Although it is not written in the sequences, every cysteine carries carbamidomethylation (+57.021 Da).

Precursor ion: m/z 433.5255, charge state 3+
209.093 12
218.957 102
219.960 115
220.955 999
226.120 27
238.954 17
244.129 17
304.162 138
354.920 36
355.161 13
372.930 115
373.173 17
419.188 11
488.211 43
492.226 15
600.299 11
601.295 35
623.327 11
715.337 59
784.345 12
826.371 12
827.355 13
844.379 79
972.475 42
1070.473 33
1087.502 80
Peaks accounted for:
ion	m/z
y2	304.162
y3	419.188
b5	600.299
y4-H3PO4	488.211
y5-H3PO4	601.295
y6-H3PO4	715.337
y7-H3PO4	844.379
y8-H3PO4	972.475
y9-H3PO4	1087.502
internal DKE-H2O	355.161
internal DKE	373.173
Interpretation: LDKENLS[+79.9663]DER
Estimated confidence: 99%
Formula: C49H84N15O24P
Calculated monoisotopic mass: 1297.5551 Da
Share of listed intensity explained: 26%
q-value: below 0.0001
Species: Homo sapiens
Residues the ladder does not order: L1-N5, L6-S7, E9-R10

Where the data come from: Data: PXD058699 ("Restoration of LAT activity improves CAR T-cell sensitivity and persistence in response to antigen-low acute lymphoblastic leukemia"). This one is from Homo sapiens. Proteolysis was carried out with trypsin. Measured on Q Exactive HF-X. Charge deconvolution was applied to those fragments whose charge was readable.